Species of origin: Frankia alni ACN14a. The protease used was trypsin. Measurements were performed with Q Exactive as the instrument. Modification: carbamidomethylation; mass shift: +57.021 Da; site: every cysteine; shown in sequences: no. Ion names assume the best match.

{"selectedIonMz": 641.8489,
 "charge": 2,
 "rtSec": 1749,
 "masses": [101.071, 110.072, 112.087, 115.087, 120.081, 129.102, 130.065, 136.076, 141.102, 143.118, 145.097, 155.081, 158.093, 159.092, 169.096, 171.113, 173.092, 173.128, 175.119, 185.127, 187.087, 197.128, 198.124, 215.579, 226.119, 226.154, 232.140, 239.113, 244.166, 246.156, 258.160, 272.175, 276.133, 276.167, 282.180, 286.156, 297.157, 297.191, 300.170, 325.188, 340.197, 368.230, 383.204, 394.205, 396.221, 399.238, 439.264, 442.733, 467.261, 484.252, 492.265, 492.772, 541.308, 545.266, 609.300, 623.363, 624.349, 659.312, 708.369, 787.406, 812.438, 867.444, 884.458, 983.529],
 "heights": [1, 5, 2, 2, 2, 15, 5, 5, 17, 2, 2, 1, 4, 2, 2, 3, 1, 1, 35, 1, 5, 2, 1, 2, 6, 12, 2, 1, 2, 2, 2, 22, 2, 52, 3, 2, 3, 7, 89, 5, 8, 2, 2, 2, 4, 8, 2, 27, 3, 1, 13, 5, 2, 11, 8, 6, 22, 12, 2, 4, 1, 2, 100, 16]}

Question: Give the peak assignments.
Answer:
ion	m/z
y1 +R	175.119
y2 +T	276.167
y5 +PGD	545.266
y6 +N	659.312
y7 +K	787.406
y7^2	394.205
y8 +P	884.458
y8^2	442.733
y9 +V	983.529
y9^2	492.265
b2 +IW	300.170
b3 +V	399.238
y1-17	158.093
y2-18	258.160
a2	272.175
int(PG)	155.081
int(VP)	197.128
int(PK)	226.154
int(WV)	286.156
int(PKN)	340.197
int(VPKN)	439.264
int(PKNPGD)	609.300
immonium R-17	112.087
immonium W	159.092

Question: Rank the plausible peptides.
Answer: IWVPKNPGDTR
Probability: 0.99

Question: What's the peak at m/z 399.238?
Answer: The ion observed at m/z 399.238 is b3. It represents the first 3 residues (IWV), charge 1+.

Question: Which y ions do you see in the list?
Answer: y1, y2, y5, y6, y7, y8 and y9.